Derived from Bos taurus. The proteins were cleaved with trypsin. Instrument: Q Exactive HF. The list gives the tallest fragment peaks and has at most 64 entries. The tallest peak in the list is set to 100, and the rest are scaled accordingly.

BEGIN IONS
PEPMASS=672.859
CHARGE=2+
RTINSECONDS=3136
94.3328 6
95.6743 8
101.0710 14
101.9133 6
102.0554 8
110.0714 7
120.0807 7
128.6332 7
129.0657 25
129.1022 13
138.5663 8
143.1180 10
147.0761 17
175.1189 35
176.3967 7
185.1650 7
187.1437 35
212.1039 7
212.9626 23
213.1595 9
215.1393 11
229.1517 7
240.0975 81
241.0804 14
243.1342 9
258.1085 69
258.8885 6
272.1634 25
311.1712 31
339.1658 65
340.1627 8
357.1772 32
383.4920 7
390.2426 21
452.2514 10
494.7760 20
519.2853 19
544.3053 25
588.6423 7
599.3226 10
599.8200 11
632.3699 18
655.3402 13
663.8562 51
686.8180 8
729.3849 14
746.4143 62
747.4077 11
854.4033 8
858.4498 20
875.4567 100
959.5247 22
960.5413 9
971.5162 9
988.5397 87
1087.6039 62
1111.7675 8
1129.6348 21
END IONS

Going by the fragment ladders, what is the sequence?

The uncharged mass of the precursor at m/z 672.859 (2+) is 1343.703 Da.

For the y series, read from the C-terminus and start from water plus a proton (19.018):
y1 175.1189: +156.1011 = R
y3 390.2426: +215.1237 = a gap that may be K + S (this step gives no order)
y4 519.2853: +129.0427 = E
y5 632.3699: +113.0846 = L/I
y6 746.4143: +114.0444 = N
y7 875.4567: +129.0424 = E
y8 988.5397: +113.0830 = L/I
y9 1087.6039: +99.0642 = V
Subtracting the last y ion from MH+: 257.11 = a gap that may be A + W, or E + Q (this step gives no order)

b ladder from the N-terminus, baseline proton = 1.007:
b2 258.1085: +257.1012 = a gap that may be A + W, or E + Q (this step gives no order)
b3 357.1772: +99.0687 = V

Sequence with mass gaps: [gap 257.1012]VLENLE[gap 215.1237]R. L = Leu or Ile.

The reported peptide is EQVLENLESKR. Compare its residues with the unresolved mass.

EQ weighs 257.101, for the gap of 257.1012.
SK weighs 215.127, for the gap of 215.1237.
The peptide's calculated mass is 1343.704 Da.

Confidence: 0.99
Explained peaks: 101.0710 = immonium Q, 102.0554 = a1, 175.1189 = y1, 185.1650 = int. VL-CO, 213.1595 = int. VL, 215.1393 = int. LE-CO, 240.0975 = b2-H2O, 241.0804 = b2-NH3, 243.1342 = int. LE, 258.1085 = b2, 339.1658 = b3-H2O, 357.1772 = b3, 390.2426 = y3, 452.2514 = b4-H2O, 494.7760 = y8++, 519.2853 = y4, 544.3053 = y9++, 599.3226 = y10-H2O++, 599.8200 = y10-NH3++, 632.3699 = y5, 663.8562 = precursor-H2O++, 729.3849 = y6-NH3, 746.4143 = y6, 875.4567 = y7, 971.5162 = y8-NH3, 988.5397 = y8, 1087.6039 = y9